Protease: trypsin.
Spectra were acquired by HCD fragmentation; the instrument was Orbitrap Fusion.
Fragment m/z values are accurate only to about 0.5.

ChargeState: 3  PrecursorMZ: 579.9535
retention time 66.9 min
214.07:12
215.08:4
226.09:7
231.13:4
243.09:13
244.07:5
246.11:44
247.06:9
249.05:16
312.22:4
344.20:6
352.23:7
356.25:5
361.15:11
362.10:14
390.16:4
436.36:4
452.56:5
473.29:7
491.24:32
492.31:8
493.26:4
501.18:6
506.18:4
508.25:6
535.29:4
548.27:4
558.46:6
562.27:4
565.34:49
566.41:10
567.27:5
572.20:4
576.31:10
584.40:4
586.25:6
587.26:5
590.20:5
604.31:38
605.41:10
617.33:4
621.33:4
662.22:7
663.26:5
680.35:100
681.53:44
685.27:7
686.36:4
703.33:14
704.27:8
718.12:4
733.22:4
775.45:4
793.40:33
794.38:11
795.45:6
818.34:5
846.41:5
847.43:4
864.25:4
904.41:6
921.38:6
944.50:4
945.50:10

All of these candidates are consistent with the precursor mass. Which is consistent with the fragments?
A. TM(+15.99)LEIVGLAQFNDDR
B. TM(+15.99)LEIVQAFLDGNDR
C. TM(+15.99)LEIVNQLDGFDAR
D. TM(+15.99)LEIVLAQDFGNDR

Answer: C
Matched b and y ions by option: 7 for A, 7 for B, 13 for C and 6 for D.

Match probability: 99%
Peak identities: 680.35: y6; 565.34: y5; 681.53: y6 isotope; 246.11: y2; 604.31: b5; 793.40: y7; 491.24: b4; 249.05: b2; 703.33: b6; 362.10: b3; 361.15: y3; 794.38: y7 isotope; 566.41: y5 isotope; 605.41: b5 isotope; 945.50: b8; 576.31: a5; 492.31: b4 isotope; 704.27: b6 isotope; 586.25: b5-18; 921.38: y8; 508.25: y4; 231.13: b2-18; 548.27: y5-17